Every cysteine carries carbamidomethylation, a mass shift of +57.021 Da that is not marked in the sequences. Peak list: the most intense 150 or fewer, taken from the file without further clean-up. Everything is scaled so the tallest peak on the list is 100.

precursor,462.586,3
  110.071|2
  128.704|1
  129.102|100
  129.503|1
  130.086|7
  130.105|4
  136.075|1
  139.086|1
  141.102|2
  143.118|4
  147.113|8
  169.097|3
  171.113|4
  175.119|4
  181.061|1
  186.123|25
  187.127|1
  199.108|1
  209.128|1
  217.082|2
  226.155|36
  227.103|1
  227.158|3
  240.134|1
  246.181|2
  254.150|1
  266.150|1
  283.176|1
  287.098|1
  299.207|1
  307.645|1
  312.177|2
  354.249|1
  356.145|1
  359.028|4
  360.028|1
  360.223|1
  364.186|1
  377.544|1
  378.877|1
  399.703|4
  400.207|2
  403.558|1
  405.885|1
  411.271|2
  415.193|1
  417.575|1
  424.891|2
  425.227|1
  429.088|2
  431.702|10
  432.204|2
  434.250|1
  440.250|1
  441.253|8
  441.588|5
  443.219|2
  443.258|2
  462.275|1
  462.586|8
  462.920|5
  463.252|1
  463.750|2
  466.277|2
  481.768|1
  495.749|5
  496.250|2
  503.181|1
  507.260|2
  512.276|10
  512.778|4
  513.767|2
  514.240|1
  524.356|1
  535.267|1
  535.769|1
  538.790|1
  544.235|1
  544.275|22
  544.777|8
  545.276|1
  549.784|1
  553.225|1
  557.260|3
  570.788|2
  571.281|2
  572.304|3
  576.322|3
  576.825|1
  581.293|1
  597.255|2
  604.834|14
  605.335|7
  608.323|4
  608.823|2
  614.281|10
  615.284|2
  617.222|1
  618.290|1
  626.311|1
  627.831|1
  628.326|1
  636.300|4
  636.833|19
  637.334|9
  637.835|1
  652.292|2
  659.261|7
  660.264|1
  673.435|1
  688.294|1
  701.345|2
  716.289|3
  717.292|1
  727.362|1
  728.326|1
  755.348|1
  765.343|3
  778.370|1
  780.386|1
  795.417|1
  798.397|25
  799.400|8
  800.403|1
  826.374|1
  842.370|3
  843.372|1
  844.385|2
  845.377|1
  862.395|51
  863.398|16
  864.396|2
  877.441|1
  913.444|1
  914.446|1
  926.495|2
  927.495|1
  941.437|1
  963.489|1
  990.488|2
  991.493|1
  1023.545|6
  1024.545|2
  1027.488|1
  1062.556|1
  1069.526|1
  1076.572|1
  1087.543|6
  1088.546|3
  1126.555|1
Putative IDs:
1. LGKPKPEEM[Oxidation]NVK | 99%
Modifications: oxidation on M9
Formula: C60H104N16O19S
Intensity explained: 74%
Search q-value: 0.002
Protein match: Myosin light chain 4 (MYL4, P12829)
Peptide ends: one end was not made by the enzyme
Interpreted peaks:
147.113: y1 +K
246.181: y2 +V
360.223: y3 +N
507.260: y4 +M[Oxidation]
636.300: y5 +E
765.343: y6 +E
862.395: y7 +P
431.702: y7++
990.488: y8 +K
495.749: y8++
1087.543: y9 +P
544.275: y9++
608.323: y10++ +K
405.885: y10+++
636.833: y11++ +G
424.891: y11+++
171.113: b2 +LG
299.207: b3 +K
524.356: b5 +PK
440.250: b8++ +PEE
513.767: b9++ +M[Oxidation]
570.788: b10++ +N
129.102: y1-H2O
130.086: y1-NH3
443.258: y4-CH4SO
572.304: y5-CH4SO
618.290: y5-H2O
701.345: y6-CH4SO
798.397: y7-CH4SO
844.385: y7-H2O
845.377: y7-NH3
399.703: y7-CH4SO++
926.495: y8-CH4SO
463.750: y8-CH4SO++
1023.545: y9-CH4SO
1069.526: y9-H2O
512.276: y9-CH4SO++
535.267: y9-H2O++
576.322: y10-CH4SO++
604.834: y11-CH4SO++
627.831: y11-H2O++
628.326: y11-NH3++
141.102: b3-H2O++
1076.572: b10-CH4SO
143.118: a2
441.253: prec-CH4SO+++
462.586: prec+++
283.176: internal-GKP
354.249: internal-KPK
356.145: internal-PEE
411.271: internal-GKPK
503.181: internal-PEEM[Oxidation]
581.293: internal-PKPEE
617.222: internal-PEEM[Oxidation]N
716.289: internal-PEEM[Oxidation]NV
728.326: internal-PKPEEM[Oxidation]
130.105: y1-H2O M+1
400.207: y7-CH4SO++ M+1
425.227: y11+++ M+1
432.204: y7++ M+1
441.588: prec-CH4SO+++ M+1
462.920: prec+++ M+1
463.252: prec+++ M+2
496.250: y8++ M+1
512.778: y9-CH4SO++ M+1
535.769: y9-H2O++ M+1
544.777: y9++ M+1
545.276: y9++ M+2
576.825: y10-CH4SO++ M+1
605.335: y11-CH4SO++ M+1
608.823: y10++ M+1
637.334: y11++ M+1
637.835: y11++ M+2
717.292: internal-PEEM[Oxidation]NV M+1
799.400: y7-CH4SO M+1
800.403: y7-CH4SO M+2
863.398: y7 M+1
864.396: y7 M+2
927.495: y8-CH4SO M+1
991.493: y8 M+1
1024.545: y9-CH4SO M+1
1088.546: y9 M+1

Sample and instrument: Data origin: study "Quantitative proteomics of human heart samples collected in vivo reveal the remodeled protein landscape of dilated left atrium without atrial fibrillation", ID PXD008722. Derived from Homo sapiens. Recorded for this sample: material: right atrium biopsy; clinical group: mitral valve regurgitation; fraction: 9. Peptides were generated by digestion with trypsin. Mass spectrometer Q Exactive, fragmentation HCD.